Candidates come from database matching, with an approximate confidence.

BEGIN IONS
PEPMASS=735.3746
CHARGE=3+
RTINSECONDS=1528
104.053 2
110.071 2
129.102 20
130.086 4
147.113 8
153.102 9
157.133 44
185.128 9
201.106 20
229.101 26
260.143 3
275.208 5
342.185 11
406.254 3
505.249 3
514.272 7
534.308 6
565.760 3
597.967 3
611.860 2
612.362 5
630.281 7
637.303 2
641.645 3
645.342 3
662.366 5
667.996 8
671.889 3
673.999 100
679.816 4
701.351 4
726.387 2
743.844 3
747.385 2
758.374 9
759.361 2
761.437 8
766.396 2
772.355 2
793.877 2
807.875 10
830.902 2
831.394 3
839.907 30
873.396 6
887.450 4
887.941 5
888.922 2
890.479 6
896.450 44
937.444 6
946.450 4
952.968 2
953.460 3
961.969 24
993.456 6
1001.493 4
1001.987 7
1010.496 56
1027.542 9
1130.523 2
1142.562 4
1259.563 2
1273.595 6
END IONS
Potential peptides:
1. AIPMIYNKMDHEVQGAMKK [confident]
Modified residues: none | Elemental formula: C96H158N26O27S3 | Calculated monoisotopic mass: 2203.0952 Da | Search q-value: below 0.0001 | Source protein: Peptidase M16 domain protein (Amuc_0576, B2UPD6) | Residues: 619-637 | Species: Akkermansia muciniphila | Precursor neutral mass: 2203.102 Da | Order not shown by the fragments: A1-I2, G15-M17
Fragment assignments:
- y1, 147.113
- y2, 275.208
- y5, 534.308
- y6, 662.366
- y7, 761.437
- y8, 890.479
- y9, 1027.542
- y9^2, 514.272
- y10, 1142.562
- y11, 1273.595
- y11^2, 637.303
- y12^2, 701.351
- y13^2, 758.374
- y14^2, 839.907
- y15^2, 896.450
- y16^2, 961.969
- y16^3, 641.645
- y17^2, 1010.496
- y17^3, 673.999
- b2, 185.128
- y1-18, 129.102
- y1-17, 130.086
- y6-17, 645.342
- y14-18^2, 830.902
- y14-17^2, 831.394
- y15-18^2, 887.450
- y15-17^2, 887.941
- y16-18^2, 952.968
- y16-17^2, 953.460
- y17-18^2, 1001.493
- y17-17^2, 1001.987
- a2, 157.133
- int PM-28, 201.106
- int PM, 229.101
- int KM, 260.143
- int IPM, 342.185
- int PMIY, 505.249
- int PMIYNK, 747.385
- Imm-M, 104.053
- Imm-H, 110.071

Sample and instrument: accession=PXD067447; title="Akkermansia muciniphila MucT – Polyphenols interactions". Organism(s): Akkermansia muciniphila ATCC BAA-835. Experimental condition: strain: MucT (ATCC BAA-835); material: cells; medium: basal medium; treatment: vehicle control; time: 21 h. The proteins were cleaved with trypsin. Spectra were recorded on Orbitrap Exploris 480 using HCD fragmentation.